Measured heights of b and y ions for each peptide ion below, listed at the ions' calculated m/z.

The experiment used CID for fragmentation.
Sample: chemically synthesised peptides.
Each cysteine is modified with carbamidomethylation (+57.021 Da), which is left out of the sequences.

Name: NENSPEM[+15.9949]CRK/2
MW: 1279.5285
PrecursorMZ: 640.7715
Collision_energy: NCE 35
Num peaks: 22
244.09 45 b2
303.21 5 y2
358.14 9 b3
370.16 3 y5^2
418.69 12 y6^2
445.17 31 b4
462.21 22 y7^2
463.24 16 y3
519.23 100 y8^2
542.22 15 b5
567.72 23 b9^2
583.75 44 y9^2
610.28 80 y4
671.26 15 b6
739.32 22 y5
818.30 14 b7
836.38 99 y6
923.41 36 y7
978.33 2 b8
1037.45 95 y8
1134.43 9 b9
1166.49 1 y9

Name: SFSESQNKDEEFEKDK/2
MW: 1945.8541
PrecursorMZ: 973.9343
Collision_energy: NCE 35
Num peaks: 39
322.14 3 b3
390.23 24 y3
451.18 6 b4
512.22 3 b9^2
519.28 19 y4
520.23 23 y8^2
538.21 6 b5
576.74 4 b10^2
584.28 1 y9^2
641.27 5 b11^2
641.30 5 y10^2
666.27 63 b6
666.35 63 y5
705.33 1 y11^2
714.80 2 b12^2
748.85 61 y12^2
779.32 11 b13^2
780.32 10 b7
795.39 36 y6
813.37 17 y13^2
843.37 6 b14^2
856.88 68 y14^2
908.41 20 b8
924.43 100 y7
930.42 12 y15^2
1023.44 87 b9
1039.46 63 y8
1152.48 42 b10
1167.55 31 y9
1281.52 89 b11
1281.60 89 y10
1409.65 6 y11
1428.59 21 b12
1496.69 22 y12
1557.63 45 b13
1625.73 3 y13
1685.73 15 b14
1712.76 5 y14
1800.76 1 b15

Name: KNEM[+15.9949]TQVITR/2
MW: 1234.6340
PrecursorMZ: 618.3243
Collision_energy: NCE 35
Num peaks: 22
175.12 2 y1
243.15 9 b2
276.17 22 y2
372.19 16 b3
389.25 38 y3
424.20 3 b7^2
432.73 1 y7^2
480.74 1 b8^2
488.32 27 y4
497.26 4 y8^2
519.22 4 b4
531.27 2 b9^2
554.28 23 y9^2
620.27 1 b5
717.43 39 y6
748.33 6 b6
847.40 14 b7
864.46 49 y7
960.48 17 b8
993.50 56 y8
1061.53 7 b9
1107.55 100 y9

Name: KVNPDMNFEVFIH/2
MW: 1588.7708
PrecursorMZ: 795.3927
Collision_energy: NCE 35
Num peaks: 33
228.17 1 b2
269.16 13 y2
342.21 7 b3
343.17 3 b6^2
396.21 1 y6^2
400.19 2 b7^2
416.23 11 y3
439.27 4 b4
453.23 4 y7^2
515.30 9 y4
538.25 7 b9^2
554.29 10 b5
576.26 7 y9^2
587.78 6 b10^2
624.79 12 y10^2
644.34 7 y5
661.32 9 b11^2
681.81 100 y11^2
685.33 8 b6
717.86 17 b12^2
731.35 41 y12^2
799.38 2 b7
905.45 15 y7
946.45 8 b8
1036.49 17 y8
1075.49 14 b9
1151.52 4 y9
1174.56 23 b10
1248.57 32 y10
1321.62 31 b11
1362.61 28 y11
1434.71 85 b12
1461.68 6 y12

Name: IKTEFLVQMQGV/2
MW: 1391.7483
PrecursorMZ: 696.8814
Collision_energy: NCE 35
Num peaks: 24
242.19 5 b2
303.17 11 y3
343.23 7 b3
416.25 4 b7^2
434.21 13 y4
472.28 11 b4
480.28 5 b8^2
562.27 57 y5
609.83 18 b10^2
619.34 26 b5
638.34 21 b11^2
640.34 25 y11^2
661.33 42 y6
732.43 35 b6
774.42 11 y7
831.50 100 b7
921.49 10 y8
959.56 30 b8
1050.53 4 y9
1090.60 17 b9
1151.58 10 y10
1218.66 4 b10
1275.68 1 b11
1279.67 1 y11

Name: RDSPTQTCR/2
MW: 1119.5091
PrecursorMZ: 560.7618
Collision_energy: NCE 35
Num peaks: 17
175.12 9 y1
272.14 13 b2
279.14 2 b5^2
335.15 4 y2
359.17 8 b3
393.69 2 b7^2
425.20 12 y7^2
436.20 4 y3
473.71 23 b8^2
482.71 100 y8^2
564.26 7 y4
665.30 16 y5
685.33 16 b6
762.36 19 y6
849.39 18 y7
946.40 16 b8
964.42 7 y8

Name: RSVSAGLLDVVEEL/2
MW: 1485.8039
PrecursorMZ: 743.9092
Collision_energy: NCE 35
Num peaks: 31
244.14 1 b2
261.14 5 y2
336.20 1 b7^2
343.21 4 b3
390.19 10 y3
392.74 1 b8^2
430.24 3 b4
450.25 2 b9^2
489.26 12 y4
499.79 14 b10^2
501.28 7 b5
549.32 15 b11^2
558.30 3 b6
588.32 5 y5
613.84 17 b12^2
671.38 22 b7
678.36 100 b13^2
703.35 10 y6
784.47 29 b8
816.43 12 y7
899.49 17 b9
929.52 2 y8
986.54 4 y9
998.56 55 b10
1057.58 3 y10
1097.63 59 b11
1144.61 5 y11
1226.67 31 b12
1243.68 2 y12
1330.71 1 y13
1355.72 2 b13

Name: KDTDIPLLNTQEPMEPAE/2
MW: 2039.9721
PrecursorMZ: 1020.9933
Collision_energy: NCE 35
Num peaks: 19
316.15 33 y3
345.18 2 b3
445.19 8 y4
460.20 10 b4
556.30 5 b10^2
573.29 88 b5
576.23 2 y5
620.33 2 b11^2
670.34 5 b6
673.29 100 y6
733.38 4 b13^2
783.42 33 b7
802.33 27 y7
863.42 15 b15^2
896.51 90 b8
911.95 6 b16^2
930.39 18 y8
947.47 79 b17^2
1010.55 22 b9

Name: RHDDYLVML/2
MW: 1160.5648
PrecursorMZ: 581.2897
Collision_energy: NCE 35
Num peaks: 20
262.61 1 b4^2
263.14 34 y2
294.17 1 b2
344.15 1 b5^2
362.21 4 y3
400.69 9 b6^2
409.19 1 b3
450.22 86 b7^2
475.29 2 y4
503.24 1 y8^2
515.74 94 b8^2
524.22 6 b4
638.36 1 y5
687.28 4 b5
753.39 1 y6
800.37 20 b6
868.41 1 y7
899.44 100 b7
1005.47 1 y8
1030.48 5 b8

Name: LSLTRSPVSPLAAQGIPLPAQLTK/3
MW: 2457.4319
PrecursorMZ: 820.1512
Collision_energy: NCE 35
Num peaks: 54
245.16 1 y4^2
248.16 1 y2
280.67 1 y5^2
314.21 1 b3
329.20 1 y6^2
361.24 1 y3
378.22 1 b7^2
415.26 1 b4
434.27 3 y8^2
471.27 1 b9^2
489.30 1 y4
490.81 1 y9^2
519.80 1 b10^2
560.34 1 y5
571.36 2 b5
576.34 1 b11^2
583.35 1 y11^2
611.86 4 b12^2
618.87 1 y12^2
647.38 4 b13^2
654.39 2 y13^2
657.39 9 y6
658.39 4 b6
711.41 10 b14^2
739.92 18 b15^2
755.44 3 b7
759.46 3 y15^2
770.48 3 y7
796.46 100 b16^2
844.99 2 b17^2
852.51 1 y17^2
854.51 3 b8
867.53 77 y8
901.53 12 b18^2
941.54 5 b9
944.55 2 y19^2
980.61 4 y9
985.58 2 b20^2
1037.64 10 y10
1038.59 5 b10
1049.60 3 b21^2
1073.12 1 y21^2
1106.15 3 b22^2
1151.68 1 b11
1156.67 4 b23^2
1165.69 2 y11
1173.18 1 y23^2
1222.72 2 b12
1236.73 1 y12
1293.75 1 b13
1307.77 1 y13
1421.81 1 b14
1517.91 1 y15
1591.92 1 b16

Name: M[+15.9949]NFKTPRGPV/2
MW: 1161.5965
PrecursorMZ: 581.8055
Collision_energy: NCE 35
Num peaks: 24
215.14 2 y2
262.09 22 b2
263.16 2 y5^2
272.16 4 y3
368.18 1 b6^2
377.73 3 y7^2
409.15 40 b3
428.26 7 y4
446.23 7 b7^2
451.27 14 y8^2
474.74 3 b8^2
508.29 9 y9^2
523.27 5 b9^2
525.31 100 y5
537.25 9 b4
626.36 97 y6
638.30 23 b5
735.35 1 b6
754.46 63 y7
891.45 4 b7
901.53 25 y8
948.47 2 b8
1015.57 2 y9
1045.52 1 b9

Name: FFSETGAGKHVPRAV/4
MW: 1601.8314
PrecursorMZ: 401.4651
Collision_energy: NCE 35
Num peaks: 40
118.09 1 y1
173.12 1 y3^2
189.12 1 y2
221.64 2 y4^2
269.50 1 y7^3
271.18 3 y5^2
288.51 1 y8^3
295.14 9 b2
312.19 1 y9^3
331.20 3 y10^3
339.71 2 y6^2
345.22 1 y3
354.84 2 b10^3
364.88 10 y11^3
382.18 2 b3
387.86 5 b11^3
407.89 1 y12^3
420.21 1 b12^3
432.26 3 y8^2
436.91 100 y13^3
442.28 18 y4
463.22 1 b9^2
467.78 2 y9^2
472.25 1 b13^3
485.93 41 y14^3
495.92 7 b14^3
496.29 7 y10^2
511.22 1 b4
531.75 6 b10^2
541.35 1 y5
546.82 10 y11^2
581.29 1 b11^2
611.34 4 y12^2
612.27 1 b5
654.85 2 y13^2
669.29 1 b6
678.40 1 y6
740.33 1 b7
925.44 1 b9
934.56 1 y9

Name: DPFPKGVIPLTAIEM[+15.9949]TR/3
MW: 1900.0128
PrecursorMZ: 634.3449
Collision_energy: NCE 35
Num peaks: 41
212.10 1 y3^2
213.09 1 b2
276.17 7 y2
321.67 1 b6^2
333.17 6 y5^2
360.16 7 b3
368.69 6 y6^2
371.20 2 b7^2
419.21 16 y7^2
423.20 22 y3
427.74 8 b8^2
457.21 1 b4
475.75 1 y8^2
476.27 18 b9^2
524.28 100 y9^2
532.81 31 b10^2
552.24 82 y4
580.82 8 y10^2
583.33 74 b11^2
585.30 5 b5
618.85 98 b12^2
630.36 1 y11^2
642.32 1 b6
665.33 83 y5
675.40 75 b13^2
722.91 2 y13^2
736.37 41 y6
739.92 41 b14^2
741.39 14 b7
771.44 10 y14^2
813.43 35 b15^2
837.41 38 y7
854.48 71 b8
863.96 21 b16^2
893.50 3 y16^2
950.50 8 y8
951.53 3 b9
1047.55 8 y9
1064.61 11 b10
1165.66 5 b11
1236.70 5 b12